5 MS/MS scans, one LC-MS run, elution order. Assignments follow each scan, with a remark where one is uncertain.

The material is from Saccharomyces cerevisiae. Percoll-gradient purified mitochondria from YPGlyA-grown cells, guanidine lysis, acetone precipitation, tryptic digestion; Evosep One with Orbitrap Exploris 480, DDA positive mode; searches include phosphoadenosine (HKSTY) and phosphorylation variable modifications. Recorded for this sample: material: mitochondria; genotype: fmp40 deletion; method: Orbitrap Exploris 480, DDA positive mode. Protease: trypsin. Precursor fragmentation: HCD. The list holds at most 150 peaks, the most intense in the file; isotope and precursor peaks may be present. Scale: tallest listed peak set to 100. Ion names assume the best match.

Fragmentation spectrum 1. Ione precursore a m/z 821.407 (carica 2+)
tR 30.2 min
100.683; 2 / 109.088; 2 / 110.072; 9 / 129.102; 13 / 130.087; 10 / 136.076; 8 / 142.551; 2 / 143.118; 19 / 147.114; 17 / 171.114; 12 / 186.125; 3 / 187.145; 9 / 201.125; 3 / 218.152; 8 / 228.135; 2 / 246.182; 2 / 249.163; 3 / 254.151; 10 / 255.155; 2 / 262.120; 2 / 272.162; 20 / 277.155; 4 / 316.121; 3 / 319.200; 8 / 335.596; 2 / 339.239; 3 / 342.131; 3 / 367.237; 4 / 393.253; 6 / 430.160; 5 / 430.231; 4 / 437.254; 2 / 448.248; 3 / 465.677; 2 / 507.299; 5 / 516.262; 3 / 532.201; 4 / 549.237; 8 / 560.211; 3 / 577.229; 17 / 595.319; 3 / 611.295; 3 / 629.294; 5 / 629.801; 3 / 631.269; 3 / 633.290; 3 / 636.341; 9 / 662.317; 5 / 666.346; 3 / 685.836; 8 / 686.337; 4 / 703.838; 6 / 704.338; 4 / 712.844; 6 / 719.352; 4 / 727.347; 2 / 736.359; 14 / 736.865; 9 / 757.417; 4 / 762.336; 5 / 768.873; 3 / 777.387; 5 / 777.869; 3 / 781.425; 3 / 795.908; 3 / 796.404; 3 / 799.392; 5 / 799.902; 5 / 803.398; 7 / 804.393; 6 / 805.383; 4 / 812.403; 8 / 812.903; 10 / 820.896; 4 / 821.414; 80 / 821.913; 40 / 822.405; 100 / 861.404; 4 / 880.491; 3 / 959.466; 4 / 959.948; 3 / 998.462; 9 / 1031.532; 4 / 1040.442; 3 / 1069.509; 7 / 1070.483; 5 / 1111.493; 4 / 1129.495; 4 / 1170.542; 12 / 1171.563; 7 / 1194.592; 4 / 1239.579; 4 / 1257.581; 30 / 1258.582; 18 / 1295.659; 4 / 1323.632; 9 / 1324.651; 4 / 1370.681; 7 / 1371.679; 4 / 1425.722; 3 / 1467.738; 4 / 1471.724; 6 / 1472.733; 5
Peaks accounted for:
147.114 → y1+
218.152 → y2+
319.200 → y3+
448.248 → y4+
762.336 → y6+
861.404 → y7+
998.462 → y8+
1069.509 → y9+
1170.542 → y10+
1257.581 → y11+
629.294 → y11++
1370.681 → y12+
685.836 → y12++
1471.724 → y13+
736.359 → y13++
171.114 → b2+
272.162 → b3+
781.425 → b8+
880.491 → b9+
1031.532 → b10+
516.262 → b10++
1194.592 → b11+
1323.632 → b12+
662.317 → b12++
712.844 → b13++
129.102 → y1-H2O+
130.087 → y1-NH3+
201.125 → y2-NH3+
430.231 → y4-H2O+
1239.579 → y11-H2O+
727.347 → y13-H2O++
254.151 → b3-H2O+
367.237 → b4-H2O+
703.838 → b13-H2O++
143.118 → a2+
812.403 → precursor-H2O++
812.903 → precursor-NH3++
821.414 → precursor++
110.072 → immonium H
136.076 → immonium Y
255.155 → b3-H2O+ isotope
629.801 → y11++ isotope
686.337 → y12++ isotope
704.338 → b13-H2O++ isotope
736.865 → y13++ isotope
821.913 → precursor++ isotope
1258.582 → y11+ isotope
1371.679 → y12+ isotope
1472.733 → y13+ isotope
Likeliest peptide: GITISTAHVEYETAK with a sodium ion in place of a proton (+21.982 Da); the site is not settled
Probability: 90%

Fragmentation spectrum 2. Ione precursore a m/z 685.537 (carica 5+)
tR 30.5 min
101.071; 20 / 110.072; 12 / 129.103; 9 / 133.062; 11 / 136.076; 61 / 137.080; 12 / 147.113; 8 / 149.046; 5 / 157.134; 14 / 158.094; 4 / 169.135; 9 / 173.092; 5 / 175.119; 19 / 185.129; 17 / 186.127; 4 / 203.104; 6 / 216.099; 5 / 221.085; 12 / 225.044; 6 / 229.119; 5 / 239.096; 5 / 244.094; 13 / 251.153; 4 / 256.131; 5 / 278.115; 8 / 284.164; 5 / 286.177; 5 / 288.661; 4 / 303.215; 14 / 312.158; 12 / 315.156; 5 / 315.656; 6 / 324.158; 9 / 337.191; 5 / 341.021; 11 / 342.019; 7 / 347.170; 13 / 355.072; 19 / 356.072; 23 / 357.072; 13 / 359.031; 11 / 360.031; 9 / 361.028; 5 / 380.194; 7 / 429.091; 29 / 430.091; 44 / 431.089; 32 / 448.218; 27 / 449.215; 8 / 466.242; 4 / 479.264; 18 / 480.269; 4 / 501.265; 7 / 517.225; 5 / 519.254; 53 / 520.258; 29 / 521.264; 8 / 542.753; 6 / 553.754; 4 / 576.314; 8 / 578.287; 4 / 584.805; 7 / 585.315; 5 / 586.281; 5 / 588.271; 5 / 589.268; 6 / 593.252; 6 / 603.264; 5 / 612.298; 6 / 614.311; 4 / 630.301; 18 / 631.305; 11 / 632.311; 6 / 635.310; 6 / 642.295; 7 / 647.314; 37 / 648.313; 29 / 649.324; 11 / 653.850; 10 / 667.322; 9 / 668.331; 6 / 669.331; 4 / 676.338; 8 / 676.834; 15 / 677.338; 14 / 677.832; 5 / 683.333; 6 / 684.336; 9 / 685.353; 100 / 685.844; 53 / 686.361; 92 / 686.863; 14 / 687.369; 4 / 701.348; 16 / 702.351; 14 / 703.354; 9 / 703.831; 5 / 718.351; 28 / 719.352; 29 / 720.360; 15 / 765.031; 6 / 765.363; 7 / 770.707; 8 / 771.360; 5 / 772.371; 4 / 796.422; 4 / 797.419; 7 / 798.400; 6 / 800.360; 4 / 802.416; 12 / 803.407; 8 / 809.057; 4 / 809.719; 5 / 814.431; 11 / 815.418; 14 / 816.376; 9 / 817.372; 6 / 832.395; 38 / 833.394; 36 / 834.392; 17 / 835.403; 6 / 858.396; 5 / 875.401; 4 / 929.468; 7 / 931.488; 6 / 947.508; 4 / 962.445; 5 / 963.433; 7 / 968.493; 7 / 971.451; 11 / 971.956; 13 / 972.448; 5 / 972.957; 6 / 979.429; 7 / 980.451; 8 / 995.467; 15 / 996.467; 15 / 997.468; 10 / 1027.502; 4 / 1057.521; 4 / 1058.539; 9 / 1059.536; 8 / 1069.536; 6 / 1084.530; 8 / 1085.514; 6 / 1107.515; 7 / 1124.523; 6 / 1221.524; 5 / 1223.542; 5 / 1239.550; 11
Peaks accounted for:
175.119 → y1+
303.215 → y2+
858.396 → y8+
542.753 → y10++
586.281 → y11++
971.451 → y18++
770.707 → y22+++
809.057 → y23+++
635.310 → y30^5
251.153 → b2+
380.194 → b3+
479.264 → b4+
576.314 → b5+
288.661 → b5++
337.191 → b6++
802.416 → b7+
158.094 → y1-NH3+
962.445 → y18-H2O++
110.072 → immonium H
480.269 → b4+ isotope
971.956 → y18++ isotope
972.448 → y18++ 2nd isotope
972.957 → y18++ 3rd isotope
Likeliest peptide: LHEVPPEPVDPASLPHDVNAHSPEGDGNPDKR with an M+1 precursor
Probability: 90%
Modified residues: none
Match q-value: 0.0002
Order taken from the database: L1-H2, P8-V9, P11-L14, P15-H21, P23-E24, G25-D30

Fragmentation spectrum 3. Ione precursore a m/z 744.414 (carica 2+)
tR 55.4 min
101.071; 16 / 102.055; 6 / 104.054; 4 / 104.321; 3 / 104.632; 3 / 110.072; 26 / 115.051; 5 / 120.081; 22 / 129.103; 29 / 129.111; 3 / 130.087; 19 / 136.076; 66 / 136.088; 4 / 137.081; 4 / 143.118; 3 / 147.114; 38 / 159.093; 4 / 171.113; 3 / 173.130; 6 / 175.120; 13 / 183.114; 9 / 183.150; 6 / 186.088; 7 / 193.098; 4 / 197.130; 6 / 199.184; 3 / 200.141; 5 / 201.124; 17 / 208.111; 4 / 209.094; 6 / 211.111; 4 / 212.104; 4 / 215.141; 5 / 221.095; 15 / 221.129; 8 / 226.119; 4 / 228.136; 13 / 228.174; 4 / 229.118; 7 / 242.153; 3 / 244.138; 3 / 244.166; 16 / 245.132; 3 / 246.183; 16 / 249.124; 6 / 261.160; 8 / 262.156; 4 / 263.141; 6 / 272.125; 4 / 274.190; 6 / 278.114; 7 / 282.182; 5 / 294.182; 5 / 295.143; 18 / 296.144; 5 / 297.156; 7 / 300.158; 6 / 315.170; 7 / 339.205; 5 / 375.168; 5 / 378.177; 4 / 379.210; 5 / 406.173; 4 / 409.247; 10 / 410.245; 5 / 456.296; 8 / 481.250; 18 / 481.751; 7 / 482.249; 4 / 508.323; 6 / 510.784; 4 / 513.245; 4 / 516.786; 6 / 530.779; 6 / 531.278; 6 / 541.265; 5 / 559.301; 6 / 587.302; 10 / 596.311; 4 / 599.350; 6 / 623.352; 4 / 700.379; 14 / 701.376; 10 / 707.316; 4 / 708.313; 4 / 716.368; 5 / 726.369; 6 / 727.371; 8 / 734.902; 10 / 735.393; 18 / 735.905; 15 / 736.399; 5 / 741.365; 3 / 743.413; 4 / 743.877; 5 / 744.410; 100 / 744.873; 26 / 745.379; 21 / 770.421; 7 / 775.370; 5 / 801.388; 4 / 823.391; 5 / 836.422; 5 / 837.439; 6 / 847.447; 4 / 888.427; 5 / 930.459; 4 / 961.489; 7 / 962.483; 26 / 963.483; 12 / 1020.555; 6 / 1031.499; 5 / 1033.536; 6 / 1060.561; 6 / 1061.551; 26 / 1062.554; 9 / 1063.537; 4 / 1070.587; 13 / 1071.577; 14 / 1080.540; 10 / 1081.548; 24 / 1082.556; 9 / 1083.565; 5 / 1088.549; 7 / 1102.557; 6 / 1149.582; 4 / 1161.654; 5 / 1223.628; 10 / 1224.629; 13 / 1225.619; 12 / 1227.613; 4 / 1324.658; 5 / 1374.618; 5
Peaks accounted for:
147.114 → y1+
246.183 → y2+
409.247 → y3+
508.323 → y4+
623.352 → y5+
770.421 → y6+
1020.555 → y8+
510.784 → y8++
226.119 → b2+
339.205 → b3+
129.103 → y1-H2O+
130.087 → y1-NH3+
228.174 → y2-H2O+
208.111 → b2-H2O+
209.094 → b2-NH3+
587.302 → b5-NH3+
700.379 → b6-NH3+
847.447 → b7-NH3+
961.489 → b8-H2O+
962.483 → b8-NH3+
481.250 → b8-H2O++
1060.561 → b9-H2O+
1061.551 → b9-NH3+
530.779 → b9-H2O++
1223.628 → b10-H2O+
1224.629 → b10-NH3+
101.071 → a1+
734.902 → precursor-H2O++
735.393 → precursor-NH3++
242.153 → internal IQ
261.160 → internal LF
263.141 → internal VY
379.210 → internal IQH
110.072 → immonium H
120.081 → immonium F
136.076 → immonium Y
137.081 → immonium Y isotope
481.751 → b8-H2O++ isotope
482.249 → b8-H2O++ 2nd isotope
531.278 → b9-H2O++ isotope
701.376 → b6-NH3+ isotope
963.483 → b8-NH3+ isotope
1062.554 → b9-NH3+ isotope
Likeliest peptide: QPIQHLFDVYVK with an M+1 precursor
Probability: 99%
Modified residues: none
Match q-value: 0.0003
Order taken from the database: Q1-P2, H5-L6

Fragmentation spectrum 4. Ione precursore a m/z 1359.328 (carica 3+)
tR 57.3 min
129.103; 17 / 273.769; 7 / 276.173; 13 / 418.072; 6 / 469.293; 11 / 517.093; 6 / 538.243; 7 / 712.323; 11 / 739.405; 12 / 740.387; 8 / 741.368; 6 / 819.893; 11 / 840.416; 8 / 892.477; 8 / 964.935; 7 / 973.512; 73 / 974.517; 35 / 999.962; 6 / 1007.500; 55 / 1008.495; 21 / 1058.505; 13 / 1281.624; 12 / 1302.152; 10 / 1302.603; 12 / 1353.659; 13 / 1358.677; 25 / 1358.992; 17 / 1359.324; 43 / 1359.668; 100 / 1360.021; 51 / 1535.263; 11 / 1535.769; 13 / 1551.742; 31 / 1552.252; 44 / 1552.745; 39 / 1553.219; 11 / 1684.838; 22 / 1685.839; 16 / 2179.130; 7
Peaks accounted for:
739.405 → y7+
973.512 → y9+
1684.838 → y16+
469.293 → b4+
892.477 → b7+
1007.500 → b8+
819.893 → b14++
1058.505 → b19++
1551.742 → b28++
129.103 → y1-H2O+
964.935 → b17-NH3++
999.962 → b18-H2O++
276.173 → internal FK
974.517 → y9+ isotope
1008.495 → b8+ isotope
1552.252 → b28++ isotope
1552.745 → b28++ 2nd isotope
1685.839 → y16+ isotope
Likeliest peptide: AQIRPYYDPDSFNAGYSAVFKPDEGVVDPHGYTIASK with an M+1 precursor
Probability: 60%

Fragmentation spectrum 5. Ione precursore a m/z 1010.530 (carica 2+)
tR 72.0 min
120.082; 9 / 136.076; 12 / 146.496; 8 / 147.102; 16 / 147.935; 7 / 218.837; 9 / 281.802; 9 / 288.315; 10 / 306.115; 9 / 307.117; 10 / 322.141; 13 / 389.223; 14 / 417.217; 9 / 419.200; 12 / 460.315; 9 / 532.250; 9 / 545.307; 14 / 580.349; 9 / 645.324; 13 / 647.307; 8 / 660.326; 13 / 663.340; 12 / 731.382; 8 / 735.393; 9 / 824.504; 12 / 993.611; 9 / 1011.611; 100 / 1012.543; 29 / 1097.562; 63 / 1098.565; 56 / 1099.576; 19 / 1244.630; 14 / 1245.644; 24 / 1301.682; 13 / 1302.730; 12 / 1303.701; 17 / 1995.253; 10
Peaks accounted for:
545.307 → y5+
660.326 → y6+
731.382 → y7+
1097.562 → y11+
1244.630 → y12+
322.141 → b3+
663.340 → b6+
417.217 → b4-H2O+
645.324 → b6-H2O+
120.082 → immonium F
136.076 → immonium Y
1098.565 → y11+ isotope
1099.576 → y11+ 2nd isotope
Likeliest peptide: YGTIIDIFPPTAAN(deam)NNVAK
Probability: 85%
Modified residues: deamidation on N14
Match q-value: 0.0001
Order taken from the database: Y1-T3, I4-D6, P9-A12, N15-K19